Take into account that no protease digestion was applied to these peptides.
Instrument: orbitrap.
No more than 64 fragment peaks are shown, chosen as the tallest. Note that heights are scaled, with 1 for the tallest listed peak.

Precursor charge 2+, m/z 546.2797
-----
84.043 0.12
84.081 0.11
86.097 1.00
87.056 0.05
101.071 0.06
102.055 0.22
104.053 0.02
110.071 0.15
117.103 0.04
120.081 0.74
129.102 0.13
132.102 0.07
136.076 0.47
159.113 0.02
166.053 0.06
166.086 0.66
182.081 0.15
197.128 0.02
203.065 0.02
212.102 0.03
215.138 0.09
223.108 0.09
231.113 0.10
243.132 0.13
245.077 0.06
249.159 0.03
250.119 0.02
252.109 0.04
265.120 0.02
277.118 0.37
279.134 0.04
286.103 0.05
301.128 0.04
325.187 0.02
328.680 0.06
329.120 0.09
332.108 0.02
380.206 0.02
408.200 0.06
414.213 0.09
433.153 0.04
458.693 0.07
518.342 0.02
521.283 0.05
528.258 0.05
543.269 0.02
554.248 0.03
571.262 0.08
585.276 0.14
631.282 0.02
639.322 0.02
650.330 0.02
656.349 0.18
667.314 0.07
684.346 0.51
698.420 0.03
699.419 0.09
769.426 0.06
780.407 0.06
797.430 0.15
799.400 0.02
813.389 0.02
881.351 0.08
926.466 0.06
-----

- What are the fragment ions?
  166.09 y1 +F, 408.20 y7(2+), 414.21 b3 +IYH, 528.26 b4 +N, 585.28 b5 +G, 684.35 b6 +V, 797.43 b7 +L, 926.47 b8 +E, 277.12 y2-18, 667.31 b6-17, 780.41 b7-17, 249.16 a2, 656.35 a6, 215.14 internal LE-28, 243.13 internal LE, 252.11 internal HN, 301.13 internal YH, 84.04 immonium E-18, 86.10 immonium L/I, 87.06 immonium N, 102.06 immonium E, 110.07 immonium H, 120.08 immonium F, 136.08 immonium Y

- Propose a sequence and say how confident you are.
  IYHNGVLEF
How sure: 0.99

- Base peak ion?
  The identity of the m/z 86.097 peak is immonium L/I: the immonium ion of leucine or isoleucine.